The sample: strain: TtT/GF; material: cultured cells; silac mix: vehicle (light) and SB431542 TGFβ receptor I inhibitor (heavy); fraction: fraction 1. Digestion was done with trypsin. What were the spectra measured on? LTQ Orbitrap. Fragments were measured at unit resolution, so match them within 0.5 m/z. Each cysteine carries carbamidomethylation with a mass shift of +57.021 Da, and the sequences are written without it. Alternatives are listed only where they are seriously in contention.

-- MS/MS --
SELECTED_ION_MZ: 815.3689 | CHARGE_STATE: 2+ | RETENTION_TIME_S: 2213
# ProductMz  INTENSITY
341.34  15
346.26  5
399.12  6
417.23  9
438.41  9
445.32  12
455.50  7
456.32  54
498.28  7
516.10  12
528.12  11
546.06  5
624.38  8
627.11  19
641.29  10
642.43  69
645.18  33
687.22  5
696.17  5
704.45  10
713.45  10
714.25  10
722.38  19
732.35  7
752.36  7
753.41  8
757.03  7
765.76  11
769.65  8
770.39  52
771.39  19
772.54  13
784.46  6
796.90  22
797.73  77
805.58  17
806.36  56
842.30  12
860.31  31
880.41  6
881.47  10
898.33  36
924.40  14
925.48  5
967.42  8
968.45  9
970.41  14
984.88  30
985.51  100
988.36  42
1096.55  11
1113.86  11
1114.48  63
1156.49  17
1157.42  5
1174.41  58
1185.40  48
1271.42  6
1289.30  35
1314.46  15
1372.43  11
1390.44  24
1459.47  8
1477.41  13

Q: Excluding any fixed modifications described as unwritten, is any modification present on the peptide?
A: Yes. The peptide carries the following: a heavy SILAC label on K14.

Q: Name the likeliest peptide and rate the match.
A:
  VSEEAESQQWDTSK[Label:13C(6)] (confidence 0.99)

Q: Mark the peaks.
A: 341.34 is y3+ | 417.23 is a4+ | 445.32 is b4+ | 456.32 is y4+ | 498.28 is b5-H2O+ | 516.10 is b5+ | 624.38 is y5-H2O+ | 627.11 is b6-H2O+ | 642.43 is y5+ | 645.18 is b6+ | 713.45 is y12-H2O++ | 714.25 is b7-H2O+ | 722.38 is y12++ | 732.35 is b7+ | 752.36 is y6-H2O+ | 753.41 is y6-NH3+ | 765.76 is y13++ | 770.39 is y6+ | 771.39 is y6+ 13C | 806.36 is p-H2O++ | 842.30 is b8-H2O+ | 860.31 is b8+ | 880.41 is y7-H2O+ | 898.33 is y7+ | 967.42 is y8-H2O+ | 968.45 is y8-NH3+ | 970.41 is b9-H2O+ | 985.51 is y8+ | 988.36 is b9+ | 1114.48 is y9+ | 1156.49 is b10-H2O+ | 1174.41 is b10+ | 1185.40 is y10+ | 1271.42 is b11-H2O+ | 1289.30 is b11+ | 1314.46 is y11+ | 1372.43 is b12-H2O+ | 1390.44 is b12+ | 1459.47 is b13-H2O+ | 1477.41 is b13+

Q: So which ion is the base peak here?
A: What appears at m/z 985.51 is y8+, namely the last 8 residues (SQQWDTSK), charge 1+.